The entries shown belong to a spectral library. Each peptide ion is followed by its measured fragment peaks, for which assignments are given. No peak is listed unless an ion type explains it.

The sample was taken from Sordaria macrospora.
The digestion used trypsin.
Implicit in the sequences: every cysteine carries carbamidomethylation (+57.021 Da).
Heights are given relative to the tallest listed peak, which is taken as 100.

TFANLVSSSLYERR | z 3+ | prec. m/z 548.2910
  [175.119 8] (y1)
  [186.088 10] (internal-AN)
  [191.118 2] (internal-FA-CO)
  [200.140 3] (internal-NL-CO)
  [219.113 2] (internal-FA)
  [221.129 85] (a2)
  [228.135 3] (internal-NL)
  [249.124 19] (b2)
  [299.171 8] (internal-ANL)
  [302.150 2] (b3-H2O)
  [313.209 1] (y2-H2O)
  [320.162 3] (b3)
  [327.202 2] (internal-NLV)
  [331.220 8] (y2)
  [333.156 2] (internal-FAN)
  [499.256 6] (y8++)
  [606.303 3] (y4-NH3)
  [653.841 2] (y11-NH3++)
  [688.870 2] (y12-H2O++)
  [689.362 4] (y12-NH3++)
  [771.407 7] (y13++)
  [893.448 3] (y7-NH3)
  [980.483 13] (y8-NH3)
  [997.509 4] (y8)
  [1079.546 5] (y9-NH3)
  [1096.569 2] (y9)
  [1209.661 13] (y10)
  [1323.704 30] (y11)
  [1394.740 100] (y12)
Probability correct: 99%

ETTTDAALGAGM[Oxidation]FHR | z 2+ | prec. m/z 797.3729
  [175.119 18] (y1)
  [203.102 9] (a2)
  [213.086 11] (b2-H2O)
  [312.177 5] (y2)
  [314.135 13] (b3-H2O)
  [415.182 7] (b4-H2O)
  [459.243 7] (y3)
  [530.208 13] (b5-H2O)
  [601.245 17] (b6-H2O)
  [663.302 21] (y5)
  [670.342 13] (y6-CH4SO)
  [672.286 18] (b7-H2O)
  [673.312 7] (y13-H2O++)
  [690.287 9] (b7)
  [727.363 65] (y7-CH4SO)
  [734.340 21] (y6)
  [788.366 16] (p-H2O++)
  [791.360 100] (y7)
  [840.447 46] (y8-CH4SO)
  [904.444 63] (y8)
  [911.486 37] (y9-CH4SO)
  [975.482 41] (y9)
  [982.523 19] (y10-CH4SO)
  [1046.517 28] (y10)
  [1097.550 17] (y11-CH4SO)
  [1161.550 22] (y11)
  [1262.580 14] (y12)
Probability correct: 99%

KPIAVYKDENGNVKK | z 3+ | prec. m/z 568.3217
  [129.103 100] (y1-H2O)
  [130.087 16] (y1-NH3)
  [136.076 10] (imm Y)
  [147.113 22] (y1)
  [183.149 32] (internal-PI-CO)
  [185.128 4] (internal-IA)
  [209.128 4] (b2-NH3)
  [211.144 17] (internal-PI)
  [226.155 9] (b2)
  [228.170 4] (internal-VK)
  [257.198 4] (y2-H2O)
  [275.208 14] (y2)
  [282.181 26] (internal-PIA)
  [284.196 2] (internal-IAV)
  [292.165 6] (internal-YK)
  [321.229 8] (b3-H2O)
  [339.238 7] (b3)
  [374.277 2] (y3)
  [381.249 12] (internal-PIAV)
  [410.276 5] (b4)
  [492.318 3] (b5-NH3)
  [509.343 12] (b5)
  [516.279 2] (y9++)
  [525.622 3] (y14+++)
  [544.313 4] (internal-PIAVY)
  [545.341 7] (y5)
  [562.645 3] (p-NH3+++)
  [597.809 8] (y10++)
  [647.346 5] (y11++)
  [659.383 11] (y6)
  [672.408 13] (b6)
  [673.857 2] (y12-H2O++)
  [674.348 3] (y12-NH3++)
  [714.873 3] (b13++)
  [770.411 5] (y7-H2O)
  [885.432 4] (y8-H2O)
  [886.422 4] (y8-NH3)
  [903.452 33] (y8)
  [1031.544 19] (y9)
  [1177.578 3] (y10-NH3)
  [1194.616 22] (y10)
  [1293.681 7] (y11)
  [1329.672 6] (b12)
  [1364.714 51] (y12)
  [1477.801 23] (y13)
  [1556.833 10] (b14)
  [1574.844 88] (y14)
Probability correct: 99%

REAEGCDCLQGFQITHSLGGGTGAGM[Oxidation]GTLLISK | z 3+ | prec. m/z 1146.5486
  [347.229 41] (y3)
  [460.312 29] (y4)
  [486.231 23] (b4)
  [731.472 17] (y7)
  [818.305 74] (b7)
  [943.414 16] (b16-NH3++)
  [978.342 17] (b8)
  [1080.492 15] (b19++)
  [1091.424 36] (b9)
  [1140.873 16] (p-NH3+++)
  [1219.482 64] (b10)
  [1252.040 17] (b24++)
  [1271.703 24] (y15-CH4SO)
  [1276.488 34] (b11)
  [1335.696 74] (y15)
  [1423.558 32] (b12)
  [1424.587 27] (b28-NH3++)
  [1448.778 30] (y16)
  [1535.821 22] (y17)
  [1551.634 56] (b13)
  [1664.706 30] (b14)
  [1672.849 40] (y18)
  [1748.740 17] (b15-NH3)
  [1765.751 46] (b15)
  [1773.881 18] (y19)
  [1902.803 43] (b16)
  [1972.849 40] (b17-NH3)
  [1989.849 100] (b17)
  [2074.932 17] (a18)
  [2084.927 74] (b18-H2O)
  [2102.951 57] (b18)
  [2274.007 25] (b21)
  [2503.108 84] (b24)
  [2848.186 29] (b28-NH3)
  [3074.365 16] (b30-NH3)
Probability correct: 99%